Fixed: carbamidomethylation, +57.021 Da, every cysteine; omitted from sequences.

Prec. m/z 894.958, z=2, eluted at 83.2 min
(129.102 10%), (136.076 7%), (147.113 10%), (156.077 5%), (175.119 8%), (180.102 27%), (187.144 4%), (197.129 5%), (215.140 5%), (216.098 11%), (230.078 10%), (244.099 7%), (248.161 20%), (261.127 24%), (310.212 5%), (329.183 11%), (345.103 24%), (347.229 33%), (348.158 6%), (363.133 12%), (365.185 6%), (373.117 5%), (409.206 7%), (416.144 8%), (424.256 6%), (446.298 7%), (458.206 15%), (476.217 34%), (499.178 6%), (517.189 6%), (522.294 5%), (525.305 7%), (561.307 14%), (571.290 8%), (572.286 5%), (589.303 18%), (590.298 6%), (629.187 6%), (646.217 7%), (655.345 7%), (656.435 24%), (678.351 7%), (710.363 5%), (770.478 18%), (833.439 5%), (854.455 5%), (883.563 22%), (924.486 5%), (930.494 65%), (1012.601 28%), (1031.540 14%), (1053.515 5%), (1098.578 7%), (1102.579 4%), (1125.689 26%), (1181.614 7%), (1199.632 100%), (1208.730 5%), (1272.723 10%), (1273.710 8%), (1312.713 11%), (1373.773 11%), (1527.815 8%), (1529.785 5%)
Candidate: DNDATM(+15.99)LEINPLVVTK [near certain, 99%]
Modified residues: oxidation on M6
Theoretical neutral mass: 1787.8975 Da
Explained intensity: 36%
Fragment assignments: 347.23 y3, 1012.60 y9, 1125.69 y10, 345.10 b3, 656.44 y6, 883.56 y8, 248.16 y2, 770.48 y7, 1373.77 y12, 1272.72 y11, 129.10 y1-18, 230.08 b2, 147.11 y1, 416.14 b4, 646.22 b6-18, 446.30 y4, 424.26 int(NPLV), 499.18 b5-18, 517.19 b5, 1208.73 y11-64, 310.21 int(PLV)

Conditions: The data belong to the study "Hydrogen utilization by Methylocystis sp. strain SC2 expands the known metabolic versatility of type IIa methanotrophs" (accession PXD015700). The sample was sourced from Methylocystis hydrogenophila. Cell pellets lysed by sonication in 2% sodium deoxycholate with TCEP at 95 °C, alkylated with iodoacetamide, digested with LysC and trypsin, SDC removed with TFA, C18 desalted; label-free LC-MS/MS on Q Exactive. Experimental condition: strain: SC2; material: cells. The enzyme used for digestion was trypsin. The measurements were made on Q Exactive.